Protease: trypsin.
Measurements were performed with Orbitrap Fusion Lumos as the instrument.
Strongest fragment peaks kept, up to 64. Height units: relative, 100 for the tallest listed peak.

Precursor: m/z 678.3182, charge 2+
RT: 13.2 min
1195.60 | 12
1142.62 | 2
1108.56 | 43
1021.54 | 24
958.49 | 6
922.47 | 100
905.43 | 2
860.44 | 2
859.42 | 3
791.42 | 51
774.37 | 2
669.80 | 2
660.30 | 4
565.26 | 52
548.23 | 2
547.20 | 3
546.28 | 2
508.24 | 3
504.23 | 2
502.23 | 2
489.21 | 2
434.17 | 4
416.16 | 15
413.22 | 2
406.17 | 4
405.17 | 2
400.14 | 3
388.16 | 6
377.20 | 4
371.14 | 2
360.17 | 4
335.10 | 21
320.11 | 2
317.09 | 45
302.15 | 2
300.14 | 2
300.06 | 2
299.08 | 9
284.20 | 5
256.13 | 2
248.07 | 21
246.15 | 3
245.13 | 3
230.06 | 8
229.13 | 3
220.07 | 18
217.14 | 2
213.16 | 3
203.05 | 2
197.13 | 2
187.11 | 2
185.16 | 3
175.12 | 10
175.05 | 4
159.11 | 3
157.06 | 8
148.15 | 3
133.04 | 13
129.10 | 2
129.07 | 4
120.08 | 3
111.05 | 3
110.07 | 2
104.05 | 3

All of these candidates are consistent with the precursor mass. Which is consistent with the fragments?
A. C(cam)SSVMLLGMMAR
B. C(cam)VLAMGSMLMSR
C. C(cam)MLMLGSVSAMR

A = C(cam)SSVMLLGMMAR.

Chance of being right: 0.99
Peaks accounted for:
| m/z | ion |
|---|---|
| 175.12 | y1 |
| 246.15 | y2 |
| 377.20 | y3 |
| 508.24 | y4 |
| 565.26 | y5 |
| 791.42 | y7 |
| 922.47 | y8 |
| 1021.54 | y9 |
| 1108.56 | y10 |
| 1195.60 | y11 |
| 248.07 | b2 |
| 335.10 | b3 |
| 434.17 | b4 |
| 229.13 | y2-NH3 |
| 360.17 | y3-NH3 |
| 548.23 | y5-NH3 |
| 905.43 | y8-NH3 |
| 546.28 | y10-NH3²⁺ |
| 230.06 | b2-H2O |
| 317.09 | b3-H2O |
| 416.16 | b4-H2O |
| 547.20 | b5-H2O |
| 133.04 | a1 |
| 220.07 | a2 |
| 406.17 | a4 |
| 669.80 | prec-NH3²⁺ |
| 159.11 | internal SV-CO |
| 187.11 | internal SV |
| 217.14 | internal ML-CO |
| 245.13 | internal ML |
| 284.20 | internal LLG |
| 302.15 | internal LGM |
| 320.11 | internal GMM |
| 104.05 | imm(M) |